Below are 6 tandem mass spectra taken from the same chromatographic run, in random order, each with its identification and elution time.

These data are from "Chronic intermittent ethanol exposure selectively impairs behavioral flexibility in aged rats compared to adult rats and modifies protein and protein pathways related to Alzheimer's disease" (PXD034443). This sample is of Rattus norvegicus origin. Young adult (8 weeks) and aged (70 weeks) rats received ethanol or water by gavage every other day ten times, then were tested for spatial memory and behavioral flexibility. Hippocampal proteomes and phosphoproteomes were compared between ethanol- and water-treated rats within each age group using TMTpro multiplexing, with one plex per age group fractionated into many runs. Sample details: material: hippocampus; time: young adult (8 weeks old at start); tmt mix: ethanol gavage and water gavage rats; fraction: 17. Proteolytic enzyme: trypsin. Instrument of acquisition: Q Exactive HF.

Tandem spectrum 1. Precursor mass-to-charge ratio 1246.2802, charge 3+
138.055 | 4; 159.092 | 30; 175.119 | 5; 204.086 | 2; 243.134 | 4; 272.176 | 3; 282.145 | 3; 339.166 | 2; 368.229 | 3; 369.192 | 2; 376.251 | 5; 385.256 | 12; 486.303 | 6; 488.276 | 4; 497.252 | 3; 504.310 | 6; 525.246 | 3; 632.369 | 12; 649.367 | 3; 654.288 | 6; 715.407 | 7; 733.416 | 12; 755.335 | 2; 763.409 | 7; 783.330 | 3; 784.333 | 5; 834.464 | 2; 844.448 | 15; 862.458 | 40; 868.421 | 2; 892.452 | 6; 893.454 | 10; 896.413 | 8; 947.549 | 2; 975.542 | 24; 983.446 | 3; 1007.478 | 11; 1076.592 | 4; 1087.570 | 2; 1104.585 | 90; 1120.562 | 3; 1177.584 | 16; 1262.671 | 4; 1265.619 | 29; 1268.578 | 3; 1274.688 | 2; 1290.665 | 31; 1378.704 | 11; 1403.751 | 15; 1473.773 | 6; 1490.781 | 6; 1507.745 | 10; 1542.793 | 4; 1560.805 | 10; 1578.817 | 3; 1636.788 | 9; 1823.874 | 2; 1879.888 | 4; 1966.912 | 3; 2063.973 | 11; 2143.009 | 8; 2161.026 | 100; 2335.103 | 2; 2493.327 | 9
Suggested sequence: [TMTpro]-AQQTELEWISSPPSGWEEISGLDENYTPIR
How sure: confident, 99%
Competing matches: none close
Fragment annotation: 175.119: y_1 | 385.256: y_3 | 486.303: y_4 | 649.367: y_5 | 763.409: y_6 | 892.452: y_7 | 1007.478: y_8 | 1120.562: y_9 | 1177.584: y_10 | 376.251: b_1 | 504.310: b_2 | 632.369: b_3 | 733.416: b_4 | 862.458: b_5 | 975.542: b_6 | 1104.585: b_7 | 1290.665: b_8 | 1403.751: b_9 | 1490.781: b_10 | 368.229: y_3-NH3 | 2143.009: y_19-NH3 | 715.407: b_4-H2O | 844.448: b_5-H2O | 834.464: a_5 | 947.549: a_6 | 1076.592: a_7 | 1262.671: a_8 | 243.134: int(EL) | 282.145: int(SPP) | 339.166: int(PPSG) | 525.246: int(PPSGW) | 654.288: int(PPSGWE) | 159.092: immonium W
tR = 99.0 min

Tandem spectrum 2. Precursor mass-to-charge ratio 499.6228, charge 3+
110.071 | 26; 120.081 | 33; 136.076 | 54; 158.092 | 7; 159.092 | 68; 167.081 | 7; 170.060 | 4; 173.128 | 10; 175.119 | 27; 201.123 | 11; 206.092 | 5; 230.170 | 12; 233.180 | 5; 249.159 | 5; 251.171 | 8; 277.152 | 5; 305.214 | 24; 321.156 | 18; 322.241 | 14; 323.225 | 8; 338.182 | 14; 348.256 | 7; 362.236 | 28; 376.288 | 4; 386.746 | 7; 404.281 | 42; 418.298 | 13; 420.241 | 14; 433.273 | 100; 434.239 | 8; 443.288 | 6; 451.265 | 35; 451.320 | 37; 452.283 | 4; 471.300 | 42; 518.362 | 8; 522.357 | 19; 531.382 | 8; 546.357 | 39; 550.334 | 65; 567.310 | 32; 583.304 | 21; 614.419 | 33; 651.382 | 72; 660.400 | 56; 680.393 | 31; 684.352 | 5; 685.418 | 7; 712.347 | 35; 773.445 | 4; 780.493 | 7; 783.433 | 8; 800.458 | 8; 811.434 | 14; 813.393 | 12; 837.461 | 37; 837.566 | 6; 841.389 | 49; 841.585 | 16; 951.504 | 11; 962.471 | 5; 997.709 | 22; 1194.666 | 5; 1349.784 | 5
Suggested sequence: [TMTpro]-QINWTVLYR
How sure: confident, 99%
Competing matches: none close
Fragment annotation: 175.119: y_1 | 338.182: y_2 | 451.265: y_3 | 550.334: y_4 | 651.382: y_5 | 837.461: y_6 | 951.504: y_7 | 433.273: b_1 | 546.357: b_2 | 660.400: b_3 | 158.092: y_1-NH3 | 321.156: y_2-NH3 | 434.239: y_3-NH3 | 518.362: a_2 | 173.128: int(TV-CO) | 201.123: int(TV) | 249.159: int(LY-CO) | 277.152: int(LY) | 136.076: immonium Y | 159.092: immonium W | 305.214: intact tag
tR = 77.6 min

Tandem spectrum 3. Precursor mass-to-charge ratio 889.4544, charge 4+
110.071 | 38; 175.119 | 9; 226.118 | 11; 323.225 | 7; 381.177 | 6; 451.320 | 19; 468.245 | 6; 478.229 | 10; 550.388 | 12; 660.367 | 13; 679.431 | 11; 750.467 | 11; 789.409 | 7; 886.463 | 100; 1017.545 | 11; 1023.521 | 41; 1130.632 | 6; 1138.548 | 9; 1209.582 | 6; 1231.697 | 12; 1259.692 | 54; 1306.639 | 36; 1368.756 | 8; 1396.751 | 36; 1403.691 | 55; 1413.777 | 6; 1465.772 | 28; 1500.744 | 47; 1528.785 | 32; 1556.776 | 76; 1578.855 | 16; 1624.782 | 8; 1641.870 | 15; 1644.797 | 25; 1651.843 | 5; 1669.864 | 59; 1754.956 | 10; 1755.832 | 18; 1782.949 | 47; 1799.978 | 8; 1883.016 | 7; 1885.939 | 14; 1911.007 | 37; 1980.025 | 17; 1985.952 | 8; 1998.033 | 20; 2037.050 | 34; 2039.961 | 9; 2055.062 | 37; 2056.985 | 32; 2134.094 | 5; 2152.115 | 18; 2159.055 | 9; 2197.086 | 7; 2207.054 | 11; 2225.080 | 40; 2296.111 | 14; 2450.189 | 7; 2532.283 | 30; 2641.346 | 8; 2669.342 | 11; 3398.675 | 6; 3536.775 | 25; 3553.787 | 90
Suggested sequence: [TMTpro]-RGEIEELQHC[Carbamidomethyl]LLQSGPPPADHPEAAETLR
How sure: confident, 99%
Competing matches: none close
Fragment annotation: 175.119: y_1 | 660.367: y_6 | 789.409: y_7 | 886.463: y_8 | 1023.521: y_9 | 1138.548: y_10 | 1209.582: y_11 | 1306.639: y_12 | 1403.691: y_13 | 1500.744: y_14 | 1644.797: y_16 | 1885.939: y_18 | 2159.055: y_20 | 2296.111: y_21 | 1259.692: b_8 | 1396.751: b_9 | 1556.776: b_10 | 1669.864: b_11 | 1782.949: b_12 | 1911.007: b_13 | 1998.033: b_14 | 2055.062: b_15 | 2152.115: b_16 | 2532.283: b_20 | 2669.342: b_21 | 1755.832: y_17-NH3 | 1651.843: b_11-H2O | 1980.025: b_14-H2O | 2037.050: b_15-H2O | 2134.094: b_16-H2O | 1231.697: a_8 | 1368.756: a_9 | 1528.785: a_10 | 1641.870: a_11 | 1754.956: a_12 | 1883.016: a_13 | 2641.346: a_21 | 381.177: int(PPAD) | 478.229: int(PPPAD) | 110.071: immonium H
tR = 60.8 min

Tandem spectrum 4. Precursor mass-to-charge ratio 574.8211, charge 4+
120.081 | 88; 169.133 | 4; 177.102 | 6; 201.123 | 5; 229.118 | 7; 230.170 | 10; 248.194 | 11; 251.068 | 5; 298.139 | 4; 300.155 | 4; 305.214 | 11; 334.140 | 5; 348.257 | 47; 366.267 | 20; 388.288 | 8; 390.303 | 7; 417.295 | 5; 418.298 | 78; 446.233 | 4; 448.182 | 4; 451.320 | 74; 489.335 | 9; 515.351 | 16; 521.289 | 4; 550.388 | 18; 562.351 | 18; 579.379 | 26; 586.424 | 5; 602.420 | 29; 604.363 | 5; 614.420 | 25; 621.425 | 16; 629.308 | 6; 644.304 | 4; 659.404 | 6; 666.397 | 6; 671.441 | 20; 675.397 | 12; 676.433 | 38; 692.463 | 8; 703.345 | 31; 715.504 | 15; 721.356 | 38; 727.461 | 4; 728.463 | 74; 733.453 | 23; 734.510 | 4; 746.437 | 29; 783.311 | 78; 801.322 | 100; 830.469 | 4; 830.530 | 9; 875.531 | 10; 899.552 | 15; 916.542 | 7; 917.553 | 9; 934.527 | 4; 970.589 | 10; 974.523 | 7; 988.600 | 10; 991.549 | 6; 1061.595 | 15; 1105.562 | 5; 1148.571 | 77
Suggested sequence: [TMTpro]-LPVGGFADLMGSNGPQK[TMTpro]
How sure: confident, 99%
Competing matches: none close
Fragment annotation: 451.320: y_1 | 579.379: y_2 | 676.433: y_3 | 733.453: y_4 | 934.527: y_6 | 991.549: y_7 | 446.233: y_15++++ | 418.298: b_1 | 515.351: b_2 | 614.420: b_3 | 671.441: b_4 | 728.463: b_5 | 875.531: b_6 | 1061.595: b_8 | 562.351: y_2-NH3 | 659.404: y_3-NH3 | 830.469: y_5-NH3 | 974.523: y_7-NH3 | 1105.562: y_8-NH3 | 390.303: a_1 | 586.424: a_3 | 201.123: int(DL-CO) | 229.118: int(DL) | 300.155: int(ADL) | 334.140: int(FAD) | 120.081: immonium F | 305.214: intact tag
Looks chimeric with: [TMTpro]-DAIAALGLLQK[TMTpro] (3+, m/z 574.37): 604.363: b_3 | 675.397: b_4 | 692.463: y_3 | 746.437: b_5 | 916.542: b_7
tR = 90.0 min

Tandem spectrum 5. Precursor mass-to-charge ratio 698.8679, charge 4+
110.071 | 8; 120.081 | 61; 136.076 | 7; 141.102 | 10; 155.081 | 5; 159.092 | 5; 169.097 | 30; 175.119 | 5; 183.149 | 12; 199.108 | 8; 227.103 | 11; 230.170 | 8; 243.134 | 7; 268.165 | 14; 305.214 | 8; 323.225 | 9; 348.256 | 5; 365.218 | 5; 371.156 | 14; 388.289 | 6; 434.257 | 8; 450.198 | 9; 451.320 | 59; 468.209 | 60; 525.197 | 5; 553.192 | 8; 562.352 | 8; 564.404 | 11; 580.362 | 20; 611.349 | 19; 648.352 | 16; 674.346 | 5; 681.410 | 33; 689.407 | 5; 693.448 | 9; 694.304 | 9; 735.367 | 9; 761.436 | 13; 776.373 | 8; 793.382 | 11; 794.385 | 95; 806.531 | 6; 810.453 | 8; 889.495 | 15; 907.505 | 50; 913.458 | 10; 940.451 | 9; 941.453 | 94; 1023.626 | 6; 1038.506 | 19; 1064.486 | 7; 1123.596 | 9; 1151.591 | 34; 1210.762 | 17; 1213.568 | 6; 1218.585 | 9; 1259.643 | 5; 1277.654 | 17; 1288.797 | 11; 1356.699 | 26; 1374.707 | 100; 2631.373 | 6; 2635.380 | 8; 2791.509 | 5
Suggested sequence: [TMTpro]-ESGTDFPIPAVPPGTDPETEK[TMTpro]
How sure: confident, 99%
Competing matches: none close
Fragment annotation: 451.320: y_1 | 580.362: y_2 | 681.410: y_3 | 810.453: y_4 | 907.505: y_5 | 1277.654: y_9 | 1374.707: y_10 | 434.257: b_1 | 794.385: b_5 | 941.453: b_6 | 1038.506: b_7 | 1151.591: b_8 | 562.352: y_2-H2O | 889.495: y_5-H2O | 1259.643: y_9-H2O | 1356.699: y_10-H2O | 776.373: b_5-H2O | 913.458: a_6 | 1123.596: a_8 | 141.102: int(PA-CO) | 155.081: int(PG) | 169.097: int(PA) | 199.108: int(PE-CO) | 227.103: int(PE) | 268.165: int(PAV) | 365.218: int(PAVP) | 371.156: int(PGTD) | 468.209: int(PPGTD) | 120.081: immonium F | 305.214: intact tag
tR = 81.0 min

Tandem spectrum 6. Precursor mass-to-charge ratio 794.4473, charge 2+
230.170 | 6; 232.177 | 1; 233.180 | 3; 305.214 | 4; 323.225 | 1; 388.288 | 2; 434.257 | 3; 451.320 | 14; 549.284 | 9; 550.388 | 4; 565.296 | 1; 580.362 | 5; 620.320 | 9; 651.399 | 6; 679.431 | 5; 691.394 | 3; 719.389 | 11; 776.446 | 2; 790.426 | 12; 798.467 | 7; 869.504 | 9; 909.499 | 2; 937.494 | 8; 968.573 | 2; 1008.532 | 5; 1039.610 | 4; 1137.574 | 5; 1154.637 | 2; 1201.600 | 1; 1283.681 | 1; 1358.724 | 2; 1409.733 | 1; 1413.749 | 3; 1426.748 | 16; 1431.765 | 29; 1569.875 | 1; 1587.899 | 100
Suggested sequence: [TMTpro]-EDAVAFAEK[TMTpro]
How sure: confident, 99%
Competing matches: none close
Fragment annotation: 451.320: y_1 | 580.362: y_2 | 651.399: y_3 | 798.467: y_4 | 869.504: y_5 | 968.573: y_6 | 1039.610: y_7 | 1154.637: y_8 | 434.257: b_1 | 549.284: b_2 | 620.320: b_3 | 719.389: b_4 | 790.426: b_5 | 937.494: b_6 | 1008.532: b_7 | 1137.574: b_8 | 691.394: a_4 | 909.499: a_6 | 305.214: intact tag
tR = 57.6 min